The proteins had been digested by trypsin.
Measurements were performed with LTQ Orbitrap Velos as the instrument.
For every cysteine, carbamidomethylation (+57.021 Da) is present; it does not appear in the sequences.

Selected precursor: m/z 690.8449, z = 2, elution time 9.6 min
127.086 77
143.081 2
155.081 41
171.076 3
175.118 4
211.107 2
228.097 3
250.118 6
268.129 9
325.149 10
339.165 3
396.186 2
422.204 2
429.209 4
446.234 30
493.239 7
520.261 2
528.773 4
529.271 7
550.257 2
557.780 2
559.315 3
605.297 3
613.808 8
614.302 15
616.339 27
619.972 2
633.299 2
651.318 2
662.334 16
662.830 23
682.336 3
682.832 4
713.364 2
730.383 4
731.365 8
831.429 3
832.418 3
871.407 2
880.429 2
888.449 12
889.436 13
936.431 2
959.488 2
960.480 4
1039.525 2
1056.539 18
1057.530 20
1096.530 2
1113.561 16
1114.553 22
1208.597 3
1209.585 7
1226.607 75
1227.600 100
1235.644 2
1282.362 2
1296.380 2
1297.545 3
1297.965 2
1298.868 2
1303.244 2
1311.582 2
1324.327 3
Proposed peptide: GPP(+15.99)GPAGTNGIP(+15.99)GTR 75% / something unlisted 25%
Peak labels:
127.086 77 a(2)
143.081 2 int. P(+15.99)G-28
155.081 41 b(2)
171.076 3 int. P(+15.99)G
175.118 4 y(1)
211.107 2 int. PP(+15.99)
228.097 3 none
250.118 6 b(3)-18
268.129 9 b(3)
325.149 10 b(4)
339.165 3 int. P(+15.99)GPA
396.186 2 int. P(+15.99)GPAG
422.204 2 b(5)
429.209 4 y(4)-17
446.234 30 y(4)
493.239 7 b(6)
520.261 2 y(11)-17^2+
528.773 4 y(11)^2+
529.271 7 none
550.257 2 b(7)
557.780 2 none
559.315 3 y(5)
605.297 3 y(13)-17^2+
613.808 8 y(13)^2+
614.302 15 none
616.339 27 y(6)
619.972 2 none
633.299 2 b(8)-18
651.318 2 none
662.334 16 y(14)^2+
662.830 23 none
682.336 3 parent-17^2+
682.832 4 parent-17^2+ M+1
713.364 2 none
730.383 4 y(7)
731.365 8 none
831.429 3 y(8)
832.418 3 none
871.407 2 none
880.429 2 none
888.449 12 y(9)
889.436 13 none
936.431 2 none
959.488 2 y(10)
960.480 4 none
1039.525 2 none
1056.539 18 y(11)
1057.530 20 none
1096.530 2 y(12)-17
1113.561 16 y(12)
1114.553 22 none
1208.597 3 y(13)-18
1209.585 7 y(13)-17
1226.607 75 y(13)
1227.600 100 y(13) M+1
1235.644 2 none
1282.362 2 none
1296.380 2 none
1297.545 3 none
1297.965 2 none
1298.868 2 none
1303.244 2 none
1311.582 2 none
1324.327 3 none